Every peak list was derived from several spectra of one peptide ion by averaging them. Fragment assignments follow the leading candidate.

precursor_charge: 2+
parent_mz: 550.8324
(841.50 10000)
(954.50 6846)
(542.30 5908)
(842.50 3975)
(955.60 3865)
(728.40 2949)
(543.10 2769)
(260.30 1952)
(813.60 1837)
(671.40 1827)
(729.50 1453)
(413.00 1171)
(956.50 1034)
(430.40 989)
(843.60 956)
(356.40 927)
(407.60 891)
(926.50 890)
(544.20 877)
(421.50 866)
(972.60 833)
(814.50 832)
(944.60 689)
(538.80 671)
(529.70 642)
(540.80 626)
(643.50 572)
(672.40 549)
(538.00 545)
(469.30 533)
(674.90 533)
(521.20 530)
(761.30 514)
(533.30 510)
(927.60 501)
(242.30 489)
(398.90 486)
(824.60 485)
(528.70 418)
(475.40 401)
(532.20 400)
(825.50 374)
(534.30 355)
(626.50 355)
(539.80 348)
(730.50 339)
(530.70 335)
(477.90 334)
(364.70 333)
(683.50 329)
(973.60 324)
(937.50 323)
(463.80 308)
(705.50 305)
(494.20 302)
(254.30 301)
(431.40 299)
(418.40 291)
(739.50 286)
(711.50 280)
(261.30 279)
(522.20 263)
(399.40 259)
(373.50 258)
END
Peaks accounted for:
y2 260.30
y4 430.40
y6 626.50
y7 683.50
y9 944.60
b3 418.40
b4 475.40
b6 671.40
b7 728.40
b8 841.50
b8++ 421.50
b9 954.50
y2-H2O 242.30
b2-NH3 254.30
b9-NH3 937.50
y8-NH3 or a8 813.60
precursor-H2O++ 542.30
y4 13C 431.40
b6 13C 672.40
b7 13C 729.50
b8 13C 842.50
b9 13C 955.60
Top hit: RNFGPVGILK (prob. 99%)
Modified residues: none | Formula: C51H85N15O12 | Theoretical neutral mass: 1099.6502 Da | Bonds covered: 7 of 9 | Source protein: Cytochrome P450 3A9 (Cyp3a9, P51538) | Protein positions: 106-115 | Organism: Rattus norvegicus | Order not shown by the fragments: N2-F3, P5-V6

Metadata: Sample organism: Rattus norvegicus. Fragmentation method: CID. Fragment tolerance: 0.5 m/z.